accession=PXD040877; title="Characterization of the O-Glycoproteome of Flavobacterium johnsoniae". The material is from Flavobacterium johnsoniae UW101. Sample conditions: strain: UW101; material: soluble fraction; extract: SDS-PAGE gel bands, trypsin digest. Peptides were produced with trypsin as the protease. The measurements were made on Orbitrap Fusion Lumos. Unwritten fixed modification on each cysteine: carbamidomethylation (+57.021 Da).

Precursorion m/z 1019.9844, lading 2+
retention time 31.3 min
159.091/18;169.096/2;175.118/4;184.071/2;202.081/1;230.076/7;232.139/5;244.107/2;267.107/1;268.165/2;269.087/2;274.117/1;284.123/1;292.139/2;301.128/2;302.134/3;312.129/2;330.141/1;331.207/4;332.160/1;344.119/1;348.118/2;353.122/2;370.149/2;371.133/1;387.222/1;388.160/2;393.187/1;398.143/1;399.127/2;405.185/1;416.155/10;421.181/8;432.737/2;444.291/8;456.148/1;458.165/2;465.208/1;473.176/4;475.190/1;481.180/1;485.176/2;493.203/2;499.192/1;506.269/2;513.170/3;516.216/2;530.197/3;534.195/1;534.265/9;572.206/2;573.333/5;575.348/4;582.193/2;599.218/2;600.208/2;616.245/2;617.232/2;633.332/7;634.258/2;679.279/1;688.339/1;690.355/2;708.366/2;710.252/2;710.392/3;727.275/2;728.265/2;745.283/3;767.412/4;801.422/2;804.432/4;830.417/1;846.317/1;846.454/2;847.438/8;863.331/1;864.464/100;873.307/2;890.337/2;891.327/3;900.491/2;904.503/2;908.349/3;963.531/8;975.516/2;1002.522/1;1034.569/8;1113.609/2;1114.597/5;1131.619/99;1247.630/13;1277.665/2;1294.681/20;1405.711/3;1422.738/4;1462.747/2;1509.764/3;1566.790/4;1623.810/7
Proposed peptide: NDWGGSQYPAVPGHEIVGR
Assignment confidence: firm, 99%
PTMs: none; Chemical formula: C90H131N27O28; Monoisotopic mass: 2037.9657 Da; Error: -5.6 ppm; Explained intensity: 81%; Bonds covered: 17 of 18; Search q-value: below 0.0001; Measured neutral mass: 2037.954 Da; Order not fixed by the main ion series: N1-D2
Fragment ions: 159.091 (imm(W)); 169.096 (int(PA)); 175.118 (y1+); 202.081 (a2+); 230.076 (b2+); 232.139 (y2+); 244.107 (int(WG)); 267.107 (int(HE)); 268.165 (int(PAV)); 292.139 (int(PGH)); 301.128 (int(WGG)); 330.141 (int(GGSQ)); 331.207 (y3+); 332.160 (int(YPA)); 388.160 (a3+); 398.143 (b3-H2O+); 399.127 (b3-NH3+); 416.155 (b3+); 421.181 (int(PGHE)); 444.291 (y4+); 456.148 (b4-NH3+); 473.176 (b4+); 513.170 (b5-NH3+); 530.197 (b5+); 534.265 (int(PGHEI)); 573.333 (y5+); 599.218 (b6-H2O+); 600.208 (b6-NH3+); 617.232 (b6+); 633.332 (int(PGHEIV)); 710.392 (y6+); 727.275 (b7-H2O+); 728.265 (b7-NH3+); 745.283 (b7+); 767.412 (y7+); 846.454 (y8-H2O+); 847.438 (y8-NH3+); 864.464 (y8+); 890.337 (b8-H2O+); 891.327 (b8-NH3+); 908.349 (b8+); 963.531 (y9+); 1034.569 (y10+); 1113.609 (y11-H2O+); 1114.597 (y11-NH3+); 1131.619 (y11+); 1277.665 (y12-NH3+); 1294.681 (y12+); 1405.711 (y13-NH3+); 1422.738 (y13+); 1509.764 (y14+); 1566.790 (y15+); 1623.810 (y16+)